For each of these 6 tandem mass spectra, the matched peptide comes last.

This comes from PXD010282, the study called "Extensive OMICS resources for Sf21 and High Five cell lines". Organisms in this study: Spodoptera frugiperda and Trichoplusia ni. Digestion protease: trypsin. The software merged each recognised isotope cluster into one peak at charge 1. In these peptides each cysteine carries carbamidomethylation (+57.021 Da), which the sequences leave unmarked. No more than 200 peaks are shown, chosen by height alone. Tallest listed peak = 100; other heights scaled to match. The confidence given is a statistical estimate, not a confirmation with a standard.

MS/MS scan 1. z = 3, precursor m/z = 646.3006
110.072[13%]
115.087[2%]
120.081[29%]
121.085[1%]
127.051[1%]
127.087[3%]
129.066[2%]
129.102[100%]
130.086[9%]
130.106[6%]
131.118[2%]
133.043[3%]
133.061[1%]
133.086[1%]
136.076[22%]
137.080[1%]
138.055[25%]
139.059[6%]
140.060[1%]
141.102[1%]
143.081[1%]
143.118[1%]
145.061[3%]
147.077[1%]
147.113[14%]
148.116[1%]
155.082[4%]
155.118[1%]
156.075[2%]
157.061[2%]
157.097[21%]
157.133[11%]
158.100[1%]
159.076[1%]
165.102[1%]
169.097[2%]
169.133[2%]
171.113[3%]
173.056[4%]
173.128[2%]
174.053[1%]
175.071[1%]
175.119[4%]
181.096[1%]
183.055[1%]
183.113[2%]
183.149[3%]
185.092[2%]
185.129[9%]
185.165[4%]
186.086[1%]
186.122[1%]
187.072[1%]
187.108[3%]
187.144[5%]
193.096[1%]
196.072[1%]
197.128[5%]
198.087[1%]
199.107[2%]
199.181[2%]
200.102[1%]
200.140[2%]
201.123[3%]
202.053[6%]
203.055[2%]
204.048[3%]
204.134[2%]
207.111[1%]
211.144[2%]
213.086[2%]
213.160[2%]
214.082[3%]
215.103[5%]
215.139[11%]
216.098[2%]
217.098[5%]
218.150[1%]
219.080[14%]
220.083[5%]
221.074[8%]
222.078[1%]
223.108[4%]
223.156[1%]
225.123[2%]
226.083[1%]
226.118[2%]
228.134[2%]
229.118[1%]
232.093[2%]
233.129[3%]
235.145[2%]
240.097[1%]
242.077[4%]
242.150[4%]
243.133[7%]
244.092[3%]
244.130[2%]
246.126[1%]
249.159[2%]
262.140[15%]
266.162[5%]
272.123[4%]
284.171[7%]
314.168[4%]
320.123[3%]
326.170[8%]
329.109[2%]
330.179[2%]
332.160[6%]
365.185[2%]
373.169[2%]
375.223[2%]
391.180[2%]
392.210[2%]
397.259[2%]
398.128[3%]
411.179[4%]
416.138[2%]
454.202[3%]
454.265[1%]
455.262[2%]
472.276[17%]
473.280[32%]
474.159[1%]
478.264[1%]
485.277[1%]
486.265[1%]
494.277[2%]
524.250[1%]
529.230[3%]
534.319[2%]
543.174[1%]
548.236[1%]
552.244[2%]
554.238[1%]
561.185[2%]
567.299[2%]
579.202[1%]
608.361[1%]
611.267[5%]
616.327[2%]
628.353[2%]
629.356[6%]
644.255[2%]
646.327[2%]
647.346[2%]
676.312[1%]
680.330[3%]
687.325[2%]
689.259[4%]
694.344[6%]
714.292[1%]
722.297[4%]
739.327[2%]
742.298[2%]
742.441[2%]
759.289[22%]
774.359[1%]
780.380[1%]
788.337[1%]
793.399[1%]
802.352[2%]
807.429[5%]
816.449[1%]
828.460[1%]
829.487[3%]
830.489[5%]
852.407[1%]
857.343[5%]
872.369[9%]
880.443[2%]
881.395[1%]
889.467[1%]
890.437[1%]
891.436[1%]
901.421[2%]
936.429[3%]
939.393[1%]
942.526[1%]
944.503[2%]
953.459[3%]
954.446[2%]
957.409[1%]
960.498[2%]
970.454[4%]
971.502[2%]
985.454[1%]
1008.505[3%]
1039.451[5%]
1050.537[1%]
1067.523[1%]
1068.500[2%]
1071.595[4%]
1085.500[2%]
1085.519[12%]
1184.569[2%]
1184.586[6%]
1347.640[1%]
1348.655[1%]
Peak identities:
y1 +K	147.113
y2 +H	284.171
y3 +I	397.259
y4 +H	534.319
y5 +C	694.344
y6 +L	807.429
y8 +DY	1085.519
y9 +V	1184.586
y10 +Y	1347.640
b2 +GV	157.097
b3 +D	272.123
y1-NH3	130.086
y2-H2O	266.162
y7-NH3	953.459
y8-NH3	1068.500
a2	129.102
a3	244.130
internal-GSS-H2O	214.082
internal-GSS	232.093
internal-LCH	411.179
internal-CHIH	548.236
imm. H	110.072
imm. C(cam)	133.043
imm. Y	136.076
a2 iso1	130.106
imm. Y iso1	137.080
y1 iso1	148.116
b2 iso1	158.100
y10 iso1	1348.655
Matches:
1. GVDGSSSYVDYLCHIHK - very strong, 99%

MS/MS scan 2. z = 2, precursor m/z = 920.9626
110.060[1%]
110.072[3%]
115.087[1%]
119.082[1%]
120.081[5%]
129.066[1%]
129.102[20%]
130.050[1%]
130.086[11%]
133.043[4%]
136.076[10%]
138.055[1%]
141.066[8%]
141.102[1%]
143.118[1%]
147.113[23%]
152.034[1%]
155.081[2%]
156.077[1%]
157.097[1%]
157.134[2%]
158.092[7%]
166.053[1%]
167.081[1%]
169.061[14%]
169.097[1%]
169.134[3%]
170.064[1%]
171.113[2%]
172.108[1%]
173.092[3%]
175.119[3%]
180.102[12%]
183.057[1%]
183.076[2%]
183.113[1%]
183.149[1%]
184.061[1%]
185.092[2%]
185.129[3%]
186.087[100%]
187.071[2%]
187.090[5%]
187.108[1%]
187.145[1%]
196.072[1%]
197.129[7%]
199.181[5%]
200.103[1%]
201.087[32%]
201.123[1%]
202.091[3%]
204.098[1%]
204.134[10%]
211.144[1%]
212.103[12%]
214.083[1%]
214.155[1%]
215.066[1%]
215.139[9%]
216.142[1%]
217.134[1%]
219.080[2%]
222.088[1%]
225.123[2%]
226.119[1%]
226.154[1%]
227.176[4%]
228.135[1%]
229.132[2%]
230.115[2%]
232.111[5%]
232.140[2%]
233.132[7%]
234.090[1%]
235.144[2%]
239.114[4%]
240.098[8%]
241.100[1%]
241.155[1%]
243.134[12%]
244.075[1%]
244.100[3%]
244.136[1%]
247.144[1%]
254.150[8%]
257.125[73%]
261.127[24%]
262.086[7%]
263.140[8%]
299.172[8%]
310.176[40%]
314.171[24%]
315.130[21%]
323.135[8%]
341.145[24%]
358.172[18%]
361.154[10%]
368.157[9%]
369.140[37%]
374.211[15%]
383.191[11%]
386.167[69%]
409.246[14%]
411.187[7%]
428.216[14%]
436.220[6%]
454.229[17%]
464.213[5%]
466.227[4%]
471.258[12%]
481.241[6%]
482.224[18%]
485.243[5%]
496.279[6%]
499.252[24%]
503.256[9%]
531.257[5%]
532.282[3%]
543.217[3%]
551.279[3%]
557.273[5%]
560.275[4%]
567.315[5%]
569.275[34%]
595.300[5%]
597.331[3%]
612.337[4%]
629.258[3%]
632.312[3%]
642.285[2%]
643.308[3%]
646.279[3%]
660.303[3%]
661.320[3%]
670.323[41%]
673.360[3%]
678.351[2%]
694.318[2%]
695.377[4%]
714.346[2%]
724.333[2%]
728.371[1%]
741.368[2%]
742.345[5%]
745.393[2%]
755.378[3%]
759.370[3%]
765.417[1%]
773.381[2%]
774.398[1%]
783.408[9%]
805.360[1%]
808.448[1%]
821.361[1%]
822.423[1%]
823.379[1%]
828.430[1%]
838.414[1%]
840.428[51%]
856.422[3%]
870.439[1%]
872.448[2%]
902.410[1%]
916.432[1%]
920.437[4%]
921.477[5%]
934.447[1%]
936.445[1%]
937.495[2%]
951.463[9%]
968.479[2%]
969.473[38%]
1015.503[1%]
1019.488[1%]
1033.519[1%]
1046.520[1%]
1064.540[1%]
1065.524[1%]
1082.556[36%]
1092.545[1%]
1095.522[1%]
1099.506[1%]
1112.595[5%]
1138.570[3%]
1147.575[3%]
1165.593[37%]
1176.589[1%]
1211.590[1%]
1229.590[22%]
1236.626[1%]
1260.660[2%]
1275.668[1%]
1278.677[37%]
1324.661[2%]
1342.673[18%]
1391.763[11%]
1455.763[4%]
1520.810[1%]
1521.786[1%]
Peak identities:
y1 +K	147.113
y2 +Y	310.176
y3 +V	409.246
y4 +C	569.275
y5 +T	670.323
y6 +L	783.408
y7 +G	840.428
y8 +E	969.473
y8²⁺	485.243
y9 +L	1082.556
y10 +M[Oxidation]	1229.590
y11 +I	1342.673
y12 +I	1455.763
y14²⁺ +AE	828.430
b2 +AN	186.087
b3 +A	257.125
b4 +E	386.167
b5 +I	499.252
b6 +I	612.337
b7 +M[Oxidation]	759.370
b8 +L	872.448
y1-H2O	129.102
y1-NH3	130.086
y7-H2O	822.423
y8-H2O	951.463
y9-H2O	1064.540
y9-NH3	1065.524
y10-CH4SO	1165.593
y10-H2O	1211.590
y11-CH4SO	1278.677
y11-H2O	1324.661
y12-CH4SO	1391.763
y13-CH4SO	1520.810
b2-NH3	169.061
b3-H2O	239.114
b3-NH3	240.098
b4-H2O	368.157
b4-NH3	369.140
b5-H2O	481.241
b5-NH3	482.224
b7-CH4SO	695.377
b7-H2O	741.368
b7-NH3	742.345
b9-CH4SO	937.495
a2	158.092
a3	229.132
a4	358.172
a5	471.258
internal-GL-CO	143.118
internal-GL	171.113
internal-AE-CO	173.092
internal-AE-H2O	183.076
internal-EG	187.071
internal-LT-CO	187.145
internal-LT-H2O	197.129
internal-II-CO	199.181
internal-AE	201.087
internal-LT	215.139
internal-EI-H2O	225.123
internal-II	227.176
internal-IM[Oxidation]-CO	233.132
internal-TC-CO	234.090
internal-VY-CO	235.144
internal-EI	243.134
internal-TC-H2O	244.075
internal-IM[Oxidation]	261.127
internal-TC	262.086
internal-VY	263.140
internal-AEI	314.171
internal-NAE	315.130
internal-TCV	361.154
internal-IIM[Oxidation]	374.211
internal-NAEI	428.216
internal-EIIM[Oxidation]	503.256
imm. C(cam)	133.043
imm. Y	136.076
b2-NH3 iso1	170.064
b2 iso1	187.090
internal-AE iso1	202.091
internal-LT iso1	216.142
b3-NH3 iso1	241.100
internal-EI iso1	244.136
Matches:
1. ANAEIIM[Oxidation]LEGLTCVYK - very strong, 99%

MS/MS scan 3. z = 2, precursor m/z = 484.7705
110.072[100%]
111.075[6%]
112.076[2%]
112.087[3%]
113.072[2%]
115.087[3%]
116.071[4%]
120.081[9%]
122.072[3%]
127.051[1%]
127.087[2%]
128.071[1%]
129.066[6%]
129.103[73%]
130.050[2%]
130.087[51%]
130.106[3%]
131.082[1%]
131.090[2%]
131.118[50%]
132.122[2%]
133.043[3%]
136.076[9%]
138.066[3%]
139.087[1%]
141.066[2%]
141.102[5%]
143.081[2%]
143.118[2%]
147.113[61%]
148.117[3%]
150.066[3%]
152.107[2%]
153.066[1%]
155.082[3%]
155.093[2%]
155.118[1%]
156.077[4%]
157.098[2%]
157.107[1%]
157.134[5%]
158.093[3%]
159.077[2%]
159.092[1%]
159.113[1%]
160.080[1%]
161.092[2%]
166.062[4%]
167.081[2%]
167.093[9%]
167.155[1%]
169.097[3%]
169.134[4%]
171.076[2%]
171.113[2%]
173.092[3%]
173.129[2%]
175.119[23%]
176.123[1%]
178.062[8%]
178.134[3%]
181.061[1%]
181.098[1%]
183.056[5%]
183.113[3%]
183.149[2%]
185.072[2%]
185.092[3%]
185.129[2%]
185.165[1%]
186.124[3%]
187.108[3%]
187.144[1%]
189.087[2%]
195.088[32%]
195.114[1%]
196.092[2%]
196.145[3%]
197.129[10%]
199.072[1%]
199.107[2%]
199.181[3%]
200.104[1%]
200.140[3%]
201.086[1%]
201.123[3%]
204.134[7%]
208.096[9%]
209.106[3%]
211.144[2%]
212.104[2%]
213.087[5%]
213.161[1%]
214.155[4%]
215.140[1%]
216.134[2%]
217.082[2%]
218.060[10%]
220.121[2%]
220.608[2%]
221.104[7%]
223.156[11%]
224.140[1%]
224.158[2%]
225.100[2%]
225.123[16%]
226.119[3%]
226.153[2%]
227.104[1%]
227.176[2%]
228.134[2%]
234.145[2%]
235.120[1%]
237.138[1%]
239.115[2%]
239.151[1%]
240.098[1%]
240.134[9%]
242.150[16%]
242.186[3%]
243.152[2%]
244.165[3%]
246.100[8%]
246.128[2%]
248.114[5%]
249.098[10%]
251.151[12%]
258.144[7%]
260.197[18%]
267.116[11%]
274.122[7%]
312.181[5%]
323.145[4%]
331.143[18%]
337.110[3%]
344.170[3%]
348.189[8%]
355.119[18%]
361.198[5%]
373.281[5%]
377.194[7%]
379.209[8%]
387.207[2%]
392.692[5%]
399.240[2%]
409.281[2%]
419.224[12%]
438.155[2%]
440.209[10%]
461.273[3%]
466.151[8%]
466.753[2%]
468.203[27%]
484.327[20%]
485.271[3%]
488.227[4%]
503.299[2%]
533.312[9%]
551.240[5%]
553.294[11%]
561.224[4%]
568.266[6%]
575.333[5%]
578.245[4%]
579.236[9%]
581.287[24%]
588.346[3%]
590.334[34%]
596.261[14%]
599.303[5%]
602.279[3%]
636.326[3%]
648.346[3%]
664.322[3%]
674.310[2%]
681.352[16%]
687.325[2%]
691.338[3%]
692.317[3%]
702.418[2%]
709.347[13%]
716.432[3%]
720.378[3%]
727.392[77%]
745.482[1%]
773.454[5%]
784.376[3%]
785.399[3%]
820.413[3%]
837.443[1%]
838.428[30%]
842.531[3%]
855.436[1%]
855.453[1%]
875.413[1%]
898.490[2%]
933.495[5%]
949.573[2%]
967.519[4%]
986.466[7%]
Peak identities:
y1 +K	147.113
y2 +L	260.197
y3 +L	373.281
y4 +C	533.312
y5 +G	590.334
y6 +H	727.392
y7 +Q	855.453
b2 +LQ	242.150
b3 +H	379.209
b5 +GC	596.261
b6 +L	709.347
y1-H2O	129.103
y1-NH3	130.087
y2-H2O	242.186
y7-NH3	838.428
b2-H2O	224.140
b2-NH3	225.123
b3-H2O	361.198
b5-H2O	578.245
b5-NH3	579.236
b6-H2O	691.338
b6-NH3	692.317
a2	214.155
a5	568.266
a6	681.352
internal-HG-CO	167.093
internal-HG	195.088
internal-LL-CO	199.181
internal-GC	218.060
internal-LL	227.176
internal-CL-CO	246.128
internal-CL	274.122
internal-QHG	323.145
internal-GCL	331.143
internal-HGC	355.119
internal-CLL	387.207
internal-HGCL	468.203
imm. H	110.072
imm. C(cam)	133.043
imm. H iso1	111.075
y1-H2O iso1	130.106
y1-NH3 iso1	131.090
y1 iso1	148.117
internal-HG iso1	196.092
b2 iso1	243.152
Matches:
1. LQHGCLLK - very strong, 99%

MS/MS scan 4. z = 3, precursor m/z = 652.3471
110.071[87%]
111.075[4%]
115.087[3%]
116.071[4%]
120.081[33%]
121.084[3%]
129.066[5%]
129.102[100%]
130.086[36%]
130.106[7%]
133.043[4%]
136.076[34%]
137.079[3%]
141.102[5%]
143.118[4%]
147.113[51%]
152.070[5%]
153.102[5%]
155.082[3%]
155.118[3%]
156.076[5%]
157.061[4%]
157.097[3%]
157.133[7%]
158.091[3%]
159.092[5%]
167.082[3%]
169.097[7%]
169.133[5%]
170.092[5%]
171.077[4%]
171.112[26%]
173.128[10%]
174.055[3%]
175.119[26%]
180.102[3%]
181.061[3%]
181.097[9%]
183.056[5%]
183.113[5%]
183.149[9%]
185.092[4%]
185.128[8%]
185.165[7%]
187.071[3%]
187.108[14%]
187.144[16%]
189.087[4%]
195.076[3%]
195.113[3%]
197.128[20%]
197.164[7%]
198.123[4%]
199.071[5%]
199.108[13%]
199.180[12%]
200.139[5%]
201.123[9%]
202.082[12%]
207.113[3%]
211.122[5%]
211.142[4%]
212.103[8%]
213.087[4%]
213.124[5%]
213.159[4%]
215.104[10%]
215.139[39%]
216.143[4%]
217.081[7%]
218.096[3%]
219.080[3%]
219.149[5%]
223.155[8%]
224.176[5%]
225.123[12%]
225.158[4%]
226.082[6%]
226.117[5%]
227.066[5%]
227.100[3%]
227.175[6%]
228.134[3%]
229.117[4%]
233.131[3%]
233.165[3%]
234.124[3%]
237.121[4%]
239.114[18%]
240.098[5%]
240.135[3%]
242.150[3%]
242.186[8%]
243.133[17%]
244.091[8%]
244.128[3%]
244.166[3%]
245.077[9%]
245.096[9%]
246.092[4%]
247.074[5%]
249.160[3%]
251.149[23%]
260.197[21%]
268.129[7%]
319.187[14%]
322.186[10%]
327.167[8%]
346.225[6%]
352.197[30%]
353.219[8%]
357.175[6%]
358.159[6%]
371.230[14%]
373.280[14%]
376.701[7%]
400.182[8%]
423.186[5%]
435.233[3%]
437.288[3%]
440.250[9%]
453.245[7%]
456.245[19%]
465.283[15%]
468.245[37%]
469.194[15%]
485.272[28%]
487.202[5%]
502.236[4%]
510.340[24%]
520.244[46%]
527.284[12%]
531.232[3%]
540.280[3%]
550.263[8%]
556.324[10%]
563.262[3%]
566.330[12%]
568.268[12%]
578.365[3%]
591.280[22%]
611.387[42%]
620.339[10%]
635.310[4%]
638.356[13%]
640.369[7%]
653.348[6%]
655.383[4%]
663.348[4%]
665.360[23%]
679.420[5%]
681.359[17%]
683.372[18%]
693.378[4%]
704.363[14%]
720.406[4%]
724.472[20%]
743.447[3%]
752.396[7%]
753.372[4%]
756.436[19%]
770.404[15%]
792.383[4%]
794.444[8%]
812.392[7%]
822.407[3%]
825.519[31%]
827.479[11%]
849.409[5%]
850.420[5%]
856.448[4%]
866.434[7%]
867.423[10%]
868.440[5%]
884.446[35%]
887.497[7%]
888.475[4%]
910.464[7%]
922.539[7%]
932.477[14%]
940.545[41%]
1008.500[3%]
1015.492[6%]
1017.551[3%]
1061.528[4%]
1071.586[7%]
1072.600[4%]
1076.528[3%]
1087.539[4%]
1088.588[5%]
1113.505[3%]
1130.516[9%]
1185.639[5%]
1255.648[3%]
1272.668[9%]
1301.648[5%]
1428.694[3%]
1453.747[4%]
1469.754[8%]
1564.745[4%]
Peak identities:
y1 +K	147.113
y2 +L	260.197
y3 +L	373.280
y3²⁺	187.144
y4 +H	510.340
y5 +T	611.387
y6 +L	724.472
y7 +T	825.519
y8 +D	940.545
y9 +M	1071.586
y10 +N	1185.639
y11 +S	1272.668
b2 +KL	242.186
b3 +E	371.230
b4 +N	485.272
b6 +PT	683.372
b7 +S	770.404
b8 +N	884.446
b9 +M	1015.492
b10 +D	1130.516
y1-H2O	129.102
y1-NH3	130.086
y8-H2O	922.539
y13-NH3	1453.747
b2-H2O	224.176
b2-NH3	225.158
b3-H2O	353.219
b4-NH3	468.245
b6-H2O	665.360
b7-H2O	752.396
b7-NH3	753.372
b7-H2O²⁺	376.701
b8-H2O	866.434
b8-NH3	867.423
b14-H2O	1564.745
a8	856.448
internal-LTH	352.197
internal-LEN	357.175
internal-NPTS	400.182
internal-TLTH	453.245
internal-LTHL	465.283
imm. H	110.071
imm. H iso1	111.075
y1-H2O iso1	130.106
Matches:
1. KLENPTSNMDTLTHLLK - very strong, 99%

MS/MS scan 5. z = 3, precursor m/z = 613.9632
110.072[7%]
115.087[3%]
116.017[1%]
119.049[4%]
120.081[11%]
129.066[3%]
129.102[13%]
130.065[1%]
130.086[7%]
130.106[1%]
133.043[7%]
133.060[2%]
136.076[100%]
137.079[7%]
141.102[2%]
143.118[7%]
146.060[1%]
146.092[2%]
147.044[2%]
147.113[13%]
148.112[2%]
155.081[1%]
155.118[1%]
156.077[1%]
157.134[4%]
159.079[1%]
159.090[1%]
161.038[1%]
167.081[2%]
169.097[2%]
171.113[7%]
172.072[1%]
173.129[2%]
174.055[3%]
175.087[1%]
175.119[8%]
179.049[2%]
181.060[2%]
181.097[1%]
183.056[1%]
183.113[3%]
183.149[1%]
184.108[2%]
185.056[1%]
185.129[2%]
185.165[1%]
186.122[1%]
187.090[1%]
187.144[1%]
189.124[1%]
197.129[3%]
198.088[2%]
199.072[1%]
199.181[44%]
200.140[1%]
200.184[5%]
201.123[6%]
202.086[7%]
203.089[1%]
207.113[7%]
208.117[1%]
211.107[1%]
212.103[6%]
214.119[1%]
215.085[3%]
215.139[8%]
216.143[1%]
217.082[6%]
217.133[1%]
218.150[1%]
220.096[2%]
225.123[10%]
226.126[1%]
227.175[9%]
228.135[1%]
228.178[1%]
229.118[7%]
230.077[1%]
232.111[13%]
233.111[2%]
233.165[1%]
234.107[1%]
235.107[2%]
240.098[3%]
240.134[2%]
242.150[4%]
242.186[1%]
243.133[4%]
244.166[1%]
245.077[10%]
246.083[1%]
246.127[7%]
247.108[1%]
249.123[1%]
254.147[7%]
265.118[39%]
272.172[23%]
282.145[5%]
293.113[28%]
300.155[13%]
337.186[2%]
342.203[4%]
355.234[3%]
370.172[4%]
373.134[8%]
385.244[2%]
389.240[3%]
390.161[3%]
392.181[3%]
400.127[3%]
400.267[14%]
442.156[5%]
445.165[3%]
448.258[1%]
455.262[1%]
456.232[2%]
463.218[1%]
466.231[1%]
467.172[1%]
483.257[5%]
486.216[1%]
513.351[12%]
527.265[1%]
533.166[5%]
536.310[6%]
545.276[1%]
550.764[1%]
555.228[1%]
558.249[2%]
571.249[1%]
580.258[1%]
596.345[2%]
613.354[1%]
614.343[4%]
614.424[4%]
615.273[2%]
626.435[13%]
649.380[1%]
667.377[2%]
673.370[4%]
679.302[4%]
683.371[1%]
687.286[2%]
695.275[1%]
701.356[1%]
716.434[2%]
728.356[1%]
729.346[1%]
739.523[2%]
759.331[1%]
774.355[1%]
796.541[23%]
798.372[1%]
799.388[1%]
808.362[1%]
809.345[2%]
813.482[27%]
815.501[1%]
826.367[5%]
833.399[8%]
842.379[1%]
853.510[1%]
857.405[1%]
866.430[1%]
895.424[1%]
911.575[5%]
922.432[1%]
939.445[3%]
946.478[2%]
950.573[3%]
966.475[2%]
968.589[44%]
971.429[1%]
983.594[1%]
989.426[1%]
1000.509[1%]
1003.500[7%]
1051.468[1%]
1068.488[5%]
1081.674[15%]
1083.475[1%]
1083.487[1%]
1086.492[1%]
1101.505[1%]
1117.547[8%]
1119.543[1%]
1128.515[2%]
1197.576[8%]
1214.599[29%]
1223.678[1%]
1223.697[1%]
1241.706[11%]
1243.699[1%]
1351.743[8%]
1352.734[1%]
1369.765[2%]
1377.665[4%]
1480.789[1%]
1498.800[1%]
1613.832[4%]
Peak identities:
y1 +K	147.113
y3 +LE	389.240
y4 +F	536.310
y5 +H	673.370
y5²⁺	337.186
y6 +C	833.399
y7 +I	946.478
y8 +G	1003.500
y9 +N	1117.547
y10 +P	1214.599
y11 +Y	1377.665
b2 +YE	293.113
b3 +V	392.181
b4 +A	463.218
y1-H2O	129.102
y1-NH3	130.086
y9-NH3²⁺	550.764
y10-NH3	1197.576
b13-NH3²⁺	774.355
a2	265.118
internal-EVA-H2O	282.145
internal-EVA	300.155
internal-CHF	445.165
internal-HFLE	527.265
internal-ICHF	558.249
internal-PNGICH	679.302
imm. H	110.072
imm. F	120.081
imm. C(cam)	133.043
imm. Y	136.076
y1-H2O iso1	130.106
imm. Y iso1	137.079
Matches:
1. YEVAYPNGICHFLEK - very strong, 99%

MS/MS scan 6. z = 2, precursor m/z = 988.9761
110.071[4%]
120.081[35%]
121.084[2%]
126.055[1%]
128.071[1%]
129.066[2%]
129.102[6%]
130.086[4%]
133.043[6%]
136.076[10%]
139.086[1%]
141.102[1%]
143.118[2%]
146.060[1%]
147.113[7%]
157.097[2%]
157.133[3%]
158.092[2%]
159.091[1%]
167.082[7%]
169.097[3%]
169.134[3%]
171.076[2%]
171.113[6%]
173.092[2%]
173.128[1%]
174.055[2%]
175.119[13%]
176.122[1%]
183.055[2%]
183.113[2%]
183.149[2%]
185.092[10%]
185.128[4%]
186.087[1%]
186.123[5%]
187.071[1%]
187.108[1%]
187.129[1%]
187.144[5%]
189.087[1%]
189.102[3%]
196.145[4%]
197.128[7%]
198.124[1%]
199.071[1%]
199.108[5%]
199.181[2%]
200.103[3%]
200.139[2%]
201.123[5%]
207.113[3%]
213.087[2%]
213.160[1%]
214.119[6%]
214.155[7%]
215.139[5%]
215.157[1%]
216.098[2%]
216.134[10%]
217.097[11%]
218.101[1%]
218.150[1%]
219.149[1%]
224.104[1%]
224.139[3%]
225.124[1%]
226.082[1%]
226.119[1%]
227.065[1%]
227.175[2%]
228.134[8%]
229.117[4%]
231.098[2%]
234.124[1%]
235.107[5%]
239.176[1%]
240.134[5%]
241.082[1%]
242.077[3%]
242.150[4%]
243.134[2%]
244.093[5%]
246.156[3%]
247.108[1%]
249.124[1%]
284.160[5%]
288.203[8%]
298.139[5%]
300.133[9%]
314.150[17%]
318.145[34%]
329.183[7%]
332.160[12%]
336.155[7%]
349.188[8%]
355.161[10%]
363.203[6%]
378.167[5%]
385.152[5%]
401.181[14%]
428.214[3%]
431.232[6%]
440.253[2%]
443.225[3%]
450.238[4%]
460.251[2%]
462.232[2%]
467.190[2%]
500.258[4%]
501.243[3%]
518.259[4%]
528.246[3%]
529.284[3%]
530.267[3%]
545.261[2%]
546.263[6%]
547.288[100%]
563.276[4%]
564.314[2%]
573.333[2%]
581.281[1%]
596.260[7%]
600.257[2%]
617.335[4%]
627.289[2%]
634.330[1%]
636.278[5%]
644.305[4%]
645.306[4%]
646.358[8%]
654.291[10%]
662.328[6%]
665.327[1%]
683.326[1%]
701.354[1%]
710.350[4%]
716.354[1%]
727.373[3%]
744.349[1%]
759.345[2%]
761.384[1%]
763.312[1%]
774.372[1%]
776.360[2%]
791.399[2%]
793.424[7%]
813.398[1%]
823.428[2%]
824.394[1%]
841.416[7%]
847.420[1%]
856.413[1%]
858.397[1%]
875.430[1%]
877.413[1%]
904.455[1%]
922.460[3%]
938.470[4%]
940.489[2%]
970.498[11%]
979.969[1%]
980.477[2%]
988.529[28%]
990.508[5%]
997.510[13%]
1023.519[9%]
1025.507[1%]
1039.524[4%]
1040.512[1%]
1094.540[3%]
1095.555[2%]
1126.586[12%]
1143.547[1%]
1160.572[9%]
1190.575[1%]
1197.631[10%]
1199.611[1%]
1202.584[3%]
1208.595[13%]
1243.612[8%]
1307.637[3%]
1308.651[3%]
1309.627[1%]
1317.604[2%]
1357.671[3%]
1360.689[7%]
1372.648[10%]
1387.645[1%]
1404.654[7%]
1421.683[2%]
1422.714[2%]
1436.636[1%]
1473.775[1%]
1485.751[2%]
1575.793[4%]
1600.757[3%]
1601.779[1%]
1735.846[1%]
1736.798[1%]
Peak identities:
y1 +R	175.119
y2 +A	246.156
y4 +SE	462.232
y5 +T	563.276
y6 +F	710.350
y7 +L	823.428
y8 +F	970.498
y10 +GV	1126.586
y11 +A	1197.631
y12 +Y	1360.689
y14 +SQ	1575.793
b2 +QI	242.150
y1-NH3	158.092
y5-H2O	545.261
y5-NH3	546.263
b2-H2O	224.139
b2-NH3	225.124
b3-NH3	385.152
b6-NH3	763.312
a2	214.155
p-H2O²⁺	979.969
p-NH3²⁺	980.477
imm. F	120.081
imm. C(cam)	133.043
imm. Y	136.076
imm. F iso1	121.084
y1 iso1	176.122
a2 iso1	215.157
Matches:
1. QICSQYAGVFLFTSEAR - strong, 95%